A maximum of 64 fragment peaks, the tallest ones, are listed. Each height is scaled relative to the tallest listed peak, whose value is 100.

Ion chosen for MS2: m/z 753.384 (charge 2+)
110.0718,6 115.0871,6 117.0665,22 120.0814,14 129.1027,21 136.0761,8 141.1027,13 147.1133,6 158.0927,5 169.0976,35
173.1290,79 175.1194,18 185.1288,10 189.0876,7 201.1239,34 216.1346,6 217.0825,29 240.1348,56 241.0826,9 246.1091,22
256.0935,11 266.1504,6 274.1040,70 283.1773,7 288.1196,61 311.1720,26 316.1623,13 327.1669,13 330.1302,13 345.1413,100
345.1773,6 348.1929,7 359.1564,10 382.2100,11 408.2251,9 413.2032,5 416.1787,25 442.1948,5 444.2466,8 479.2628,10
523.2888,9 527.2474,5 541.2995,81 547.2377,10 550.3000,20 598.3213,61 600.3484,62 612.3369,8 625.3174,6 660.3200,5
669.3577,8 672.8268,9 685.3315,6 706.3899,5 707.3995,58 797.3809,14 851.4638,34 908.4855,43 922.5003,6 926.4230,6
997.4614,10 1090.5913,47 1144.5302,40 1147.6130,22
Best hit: [+57.0215]-SEAAPAAPAAAPPAEK [weak]; else SE[+57.0215]AAPAAPAAAPPAEK [very weak]
Same sequence; the site is what is uncertain.
Ions assigned under the best match:
ion	m/z
b3	345.1413
y5	541.2995
b2	274.1040
int AAP	240.1348
y12	1090.5913
y9	851.4638
int AAPA	311.1720
b4	416.1787
a1	117.0665
a2	246.1091
y1-H2O	129.1027
b2-H2O	256.0935
int PAAPAA	479.2628
int PAAPA	408.2251
y5-H2O	523.2888
y6	612.3369
y4	444.2466
y10	922.5003
y1	147.1133
int APP	266.1504

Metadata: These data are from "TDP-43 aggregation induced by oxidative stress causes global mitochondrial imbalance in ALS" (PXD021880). The sample material stems from Mus musculus. Proteolysis: trypsin. Instrument = Q Exactive HF. Note that fragments of known charge are reported as if singly charged.